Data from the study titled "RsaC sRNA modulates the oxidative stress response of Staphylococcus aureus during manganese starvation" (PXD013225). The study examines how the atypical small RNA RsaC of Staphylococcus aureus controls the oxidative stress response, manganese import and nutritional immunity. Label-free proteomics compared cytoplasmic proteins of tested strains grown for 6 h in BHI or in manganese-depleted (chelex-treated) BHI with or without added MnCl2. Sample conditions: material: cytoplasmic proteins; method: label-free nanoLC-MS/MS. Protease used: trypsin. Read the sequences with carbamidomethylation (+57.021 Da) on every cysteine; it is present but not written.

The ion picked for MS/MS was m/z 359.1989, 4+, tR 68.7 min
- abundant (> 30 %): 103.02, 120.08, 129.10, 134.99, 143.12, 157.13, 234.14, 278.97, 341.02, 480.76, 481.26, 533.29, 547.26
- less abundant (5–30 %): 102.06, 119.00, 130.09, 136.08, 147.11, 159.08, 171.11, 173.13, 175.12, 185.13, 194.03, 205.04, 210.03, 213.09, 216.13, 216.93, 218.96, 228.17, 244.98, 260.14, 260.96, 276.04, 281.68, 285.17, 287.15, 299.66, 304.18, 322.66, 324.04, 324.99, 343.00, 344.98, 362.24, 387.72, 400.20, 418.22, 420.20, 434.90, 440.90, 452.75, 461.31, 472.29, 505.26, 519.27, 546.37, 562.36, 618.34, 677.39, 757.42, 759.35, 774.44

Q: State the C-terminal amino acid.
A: Lysine [K].

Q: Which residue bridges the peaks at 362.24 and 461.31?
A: With a residue mass of 99.07, valine (V) matches the gap of 99.07.

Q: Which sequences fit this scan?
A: LFRNEPDTVKSK
Conf.: 99%

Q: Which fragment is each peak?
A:
immonium E: 102.06
immonium F: 120.08
y_1-H2O: 129.10
y_1-NH3: 130.09
y_1: 147.11
y_2-H2O: 216.13
y_2: 234.14
y_5^2: 281.68
y_3: 362.24
y_7^2: 387.72
internal RNE: 400.20
internal FRN: 418.22
y_11^3: 440.90
y_4: 461.31
internal FRNE: 547.26
y_5: 562.36
y_6: 677.39
y_7-NH3: 757.42
y_7: 774.44

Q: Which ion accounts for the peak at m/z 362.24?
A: Identity of m/z 362.24: y_3 - the last 3 residues (KSK), charge 1+.

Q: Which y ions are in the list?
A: y1, y2, y3, y4, y5, y6, y7 and y11.

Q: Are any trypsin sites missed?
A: Count: 2. Location: after R3 and K10.

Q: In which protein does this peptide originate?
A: Serine--tRNA ligase (serS, P61083), residues 6 to 17.